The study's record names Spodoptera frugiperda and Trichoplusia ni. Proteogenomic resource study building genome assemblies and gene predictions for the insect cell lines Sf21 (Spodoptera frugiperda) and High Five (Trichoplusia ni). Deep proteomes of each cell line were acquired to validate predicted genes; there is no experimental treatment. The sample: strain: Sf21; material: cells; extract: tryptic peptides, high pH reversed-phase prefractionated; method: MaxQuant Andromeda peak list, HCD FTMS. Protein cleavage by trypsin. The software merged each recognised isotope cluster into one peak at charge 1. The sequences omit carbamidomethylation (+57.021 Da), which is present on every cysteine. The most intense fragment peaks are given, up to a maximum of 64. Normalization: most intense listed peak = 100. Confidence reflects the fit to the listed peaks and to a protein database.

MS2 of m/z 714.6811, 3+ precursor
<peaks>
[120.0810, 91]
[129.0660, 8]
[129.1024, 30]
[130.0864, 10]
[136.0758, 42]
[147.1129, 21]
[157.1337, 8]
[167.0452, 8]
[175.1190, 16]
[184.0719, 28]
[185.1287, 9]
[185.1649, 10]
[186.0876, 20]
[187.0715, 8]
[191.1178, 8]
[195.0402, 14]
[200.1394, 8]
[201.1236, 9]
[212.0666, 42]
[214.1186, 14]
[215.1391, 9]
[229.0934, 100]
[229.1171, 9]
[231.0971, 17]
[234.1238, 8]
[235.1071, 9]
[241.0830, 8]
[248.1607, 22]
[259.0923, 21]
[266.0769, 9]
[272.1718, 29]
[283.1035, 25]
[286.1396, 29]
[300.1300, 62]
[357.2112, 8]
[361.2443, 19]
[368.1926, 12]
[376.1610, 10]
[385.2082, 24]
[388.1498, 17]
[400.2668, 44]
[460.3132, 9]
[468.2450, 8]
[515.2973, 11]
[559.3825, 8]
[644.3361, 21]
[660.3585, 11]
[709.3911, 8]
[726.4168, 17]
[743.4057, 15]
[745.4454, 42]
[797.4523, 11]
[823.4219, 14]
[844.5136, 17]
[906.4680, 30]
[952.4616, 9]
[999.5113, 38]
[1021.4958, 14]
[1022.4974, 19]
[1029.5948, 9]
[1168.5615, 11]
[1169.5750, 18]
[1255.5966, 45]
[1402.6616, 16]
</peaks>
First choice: NNALVNNFSFDYVEDKPR
Confidence in the match: 99%
Modified residues: none | Bond coverage: 13 of 17 | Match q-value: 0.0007 | Neutral mass: 2141.021 Da | Residues the ladder does not order: L4-N7
Identified fragments:
b2	229.0934
imm F	120.0810
b3	300.1300
y10	1255.5966
y3	400.2668
b2-NH3	212.0666
imm Y	136.0758
y7	906.4680
y2	272.1718
b3-NH3	283.1035
y5	644.3361
int. NA	186.0876
y11	1402.6616
y1	175.1190
y6	743.4057
int. VN	214.1186
y8	1021.4958
y9	1168.5615
y4	515.2973
int. NNF	376.1610
int. AL	185.1287
int. VE	229.1171
int. FS	235.1071
int. VE-CO	201.1236
int. AL-CO	157.1337